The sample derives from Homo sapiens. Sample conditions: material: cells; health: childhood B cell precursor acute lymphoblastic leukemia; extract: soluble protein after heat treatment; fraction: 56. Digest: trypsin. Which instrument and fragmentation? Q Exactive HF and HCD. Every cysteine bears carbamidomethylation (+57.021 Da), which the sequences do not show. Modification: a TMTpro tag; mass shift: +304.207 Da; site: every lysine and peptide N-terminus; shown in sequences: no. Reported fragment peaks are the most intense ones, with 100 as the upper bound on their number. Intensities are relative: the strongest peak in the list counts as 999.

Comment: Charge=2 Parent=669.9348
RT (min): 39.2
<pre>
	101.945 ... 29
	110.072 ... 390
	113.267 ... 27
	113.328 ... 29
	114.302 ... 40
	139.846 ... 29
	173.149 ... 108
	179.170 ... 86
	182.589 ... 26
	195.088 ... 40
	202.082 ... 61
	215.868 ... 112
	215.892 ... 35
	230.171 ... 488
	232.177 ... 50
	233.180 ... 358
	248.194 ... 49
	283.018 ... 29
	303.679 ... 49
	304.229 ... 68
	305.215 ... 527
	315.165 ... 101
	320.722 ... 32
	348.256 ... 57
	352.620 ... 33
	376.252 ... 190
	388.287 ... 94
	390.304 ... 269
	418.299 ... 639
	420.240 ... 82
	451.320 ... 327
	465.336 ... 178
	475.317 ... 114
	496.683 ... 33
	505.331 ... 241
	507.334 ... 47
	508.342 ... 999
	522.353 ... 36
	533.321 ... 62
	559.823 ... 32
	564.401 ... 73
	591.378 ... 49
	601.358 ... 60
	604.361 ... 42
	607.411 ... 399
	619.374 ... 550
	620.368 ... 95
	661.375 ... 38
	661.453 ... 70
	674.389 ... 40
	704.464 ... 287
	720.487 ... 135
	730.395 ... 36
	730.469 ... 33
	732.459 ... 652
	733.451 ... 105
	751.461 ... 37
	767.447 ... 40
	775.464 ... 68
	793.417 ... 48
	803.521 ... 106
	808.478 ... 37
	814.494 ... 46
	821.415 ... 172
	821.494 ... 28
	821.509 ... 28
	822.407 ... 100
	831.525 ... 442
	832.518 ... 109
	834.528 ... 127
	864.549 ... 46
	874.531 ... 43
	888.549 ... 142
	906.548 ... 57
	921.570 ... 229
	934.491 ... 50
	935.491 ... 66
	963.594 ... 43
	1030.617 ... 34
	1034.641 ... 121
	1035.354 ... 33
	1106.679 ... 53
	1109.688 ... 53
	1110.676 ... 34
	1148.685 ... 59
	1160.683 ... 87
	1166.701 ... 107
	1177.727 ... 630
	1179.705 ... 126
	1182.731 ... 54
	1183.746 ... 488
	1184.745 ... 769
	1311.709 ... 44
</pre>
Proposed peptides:
#1 LSNLVGK (prob. 0.99)
Modifications: only the fixed ones
Theoretical neutral mass: 1337.8528 Da
Error: +1.7 ppm
Matched intensity: 45%
Bond coverage: 6 of 6
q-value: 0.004
Protein's organism: Homo sapiens
Neutral mass: 1337.855 Da
Order taken from the database: none
Fragment matches: {"305.22": "cleaved tag", "315.17": "int SNL", "390.30": "a1", "418.30": "b1", "451.32": "y1", "505.33": "b2", "508.34": "y2", "591.38": "a3", "601.36": "b3-H2O", "607.41": "y3", "619.37": "b3", "704.46": "a4", "720.49": "y4", "732.46": "b4", "814.49": "b5-NH3", "831.53": "b5", "888.55": "b6", "921.57": "y6"}